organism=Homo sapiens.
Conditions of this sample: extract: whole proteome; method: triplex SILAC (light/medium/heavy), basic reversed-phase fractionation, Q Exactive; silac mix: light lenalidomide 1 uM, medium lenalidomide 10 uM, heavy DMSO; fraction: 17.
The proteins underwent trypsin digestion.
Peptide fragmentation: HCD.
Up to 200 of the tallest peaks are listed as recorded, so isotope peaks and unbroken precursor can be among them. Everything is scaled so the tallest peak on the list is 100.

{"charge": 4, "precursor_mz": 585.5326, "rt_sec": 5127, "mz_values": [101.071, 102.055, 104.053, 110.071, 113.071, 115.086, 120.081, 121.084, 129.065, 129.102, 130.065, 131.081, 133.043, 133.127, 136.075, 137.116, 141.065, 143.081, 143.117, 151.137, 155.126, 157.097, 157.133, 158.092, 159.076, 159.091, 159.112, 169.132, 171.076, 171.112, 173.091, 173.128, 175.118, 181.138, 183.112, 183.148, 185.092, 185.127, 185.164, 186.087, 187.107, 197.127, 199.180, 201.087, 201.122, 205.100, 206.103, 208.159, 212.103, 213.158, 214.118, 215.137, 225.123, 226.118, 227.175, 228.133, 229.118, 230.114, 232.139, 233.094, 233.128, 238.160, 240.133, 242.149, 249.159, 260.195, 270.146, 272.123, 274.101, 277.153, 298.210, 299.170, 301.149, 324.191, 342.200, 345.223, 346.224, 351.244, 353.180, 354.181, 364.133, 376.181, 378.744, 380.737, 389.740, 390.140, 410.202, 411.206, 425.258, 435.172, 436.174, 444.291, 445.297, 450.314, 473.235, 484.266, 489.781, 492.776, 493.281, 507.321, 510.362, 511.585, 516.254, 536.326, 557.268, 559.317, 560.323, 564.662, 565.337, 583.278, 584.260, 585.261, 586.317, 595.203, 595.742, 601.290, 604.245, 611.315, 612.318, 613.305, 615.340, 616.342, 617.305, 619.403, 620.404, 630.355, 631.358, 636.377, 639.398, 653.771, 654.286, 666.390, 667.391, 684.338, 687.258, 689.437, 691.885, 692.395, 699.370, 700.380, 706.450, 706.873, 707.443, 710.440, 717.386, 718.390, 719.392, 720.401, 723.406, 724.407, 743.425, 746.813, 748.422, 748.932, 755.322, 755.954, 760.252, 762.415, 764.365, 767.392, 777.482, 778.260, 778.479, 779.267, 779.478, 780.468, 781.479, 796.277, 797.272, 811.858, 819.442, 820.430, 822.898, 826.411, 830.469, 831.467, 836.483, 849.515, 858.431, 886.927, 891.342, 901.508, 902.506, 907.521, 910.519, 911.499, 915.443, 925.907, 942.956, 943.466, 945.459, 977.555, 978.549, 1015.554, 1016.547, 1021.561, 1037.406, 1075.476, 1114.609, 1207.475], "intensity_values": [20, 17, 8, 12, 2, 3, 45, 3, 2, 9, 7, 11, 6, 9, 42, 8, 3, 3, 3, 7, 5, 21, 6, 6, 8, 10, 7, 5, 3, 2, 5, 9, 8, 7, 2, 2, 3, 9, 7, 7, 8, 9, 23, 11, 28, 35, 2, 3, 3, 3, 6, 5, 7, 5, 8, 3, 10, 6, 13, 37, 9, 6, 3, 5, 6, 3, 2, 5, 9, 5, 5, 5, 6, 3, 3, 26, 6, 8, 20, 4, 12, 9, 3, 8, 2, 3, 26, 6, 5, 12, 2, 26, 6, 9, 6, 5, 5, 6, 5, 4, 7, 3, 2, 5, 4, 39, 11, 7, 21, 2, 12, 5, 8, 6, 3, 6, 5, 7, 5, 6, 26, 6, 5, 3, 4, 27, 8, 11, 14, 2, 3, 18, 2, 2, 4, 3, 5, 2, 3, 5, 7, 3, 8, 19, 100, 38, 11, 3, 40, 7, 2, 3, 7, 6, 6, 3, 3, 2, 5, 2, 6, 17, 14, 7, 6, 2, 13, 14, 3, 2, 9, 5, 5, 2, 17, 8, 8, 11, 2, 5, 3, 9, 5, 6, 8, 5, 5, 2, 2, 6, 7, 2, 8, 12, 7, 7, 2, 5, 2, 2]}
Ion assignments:
y(1) +R: 175.12
y(2) +G: 232.14
y(3) +L: 345.22
y(4) +V: 444.29
y(5) +D: 559.32
y(6) +A: 630.36
y(7) +S: 717.39
y(8) +L: 830.47
y(9) +A: 901.51
y(10) +N: 1015.55
y(11) +V: 1114.61
b(2) +TM: 233.09
b(3) +M: 364.13
b(4) +A: 435.17
b(5) +C(+57.02): 595.20
b(8) +GGS: 796.28
y(1)-NH3: 158.09
y(7)-H2O: 699.37
y(14)-H2O++: 706.87
b(8)-H2O: 778.26
b(9)-H2O: 891.34
b(12)-H2O: 1207.48
a(2): 205.10
int SAD: 274.10
int NAL: 299.17
int SVN: 301.15
imm. Q: 101.07
imm. M: 104.05
imm. C(cam): 133.04
a(2) iso1: 206.10
y(3) iso1: 346.22
b(4) iso1: 436.17
y(4) iso1: 445.30
y(5) iso1: 560.32
y(6) iso1: 631.36
y(7) iso1: 718.39
y(7) iso2: 719.39
y(7) iso3: 720.40
b(8)-H2O iso1: 779.27
y(8) iso1: 831.47
y(9) iso1: 902.51
Candidate: TMMAC(+57.02)GGSIQTSVNALSADVLGR
Est. probability: 0.99
PTMs: carbamidomethylation on C5
Formula: C94H163N29O34S3
Matched intensity: 34%
Bonds covered: 16 of 22
Protein: T-complex protein 1 subunit eta (CCT7, Q99832)
Location: 322-344
Taxon: Homo sapiens
Order not fixed by the main ion series: T1-M2, G6-S8, I9-S12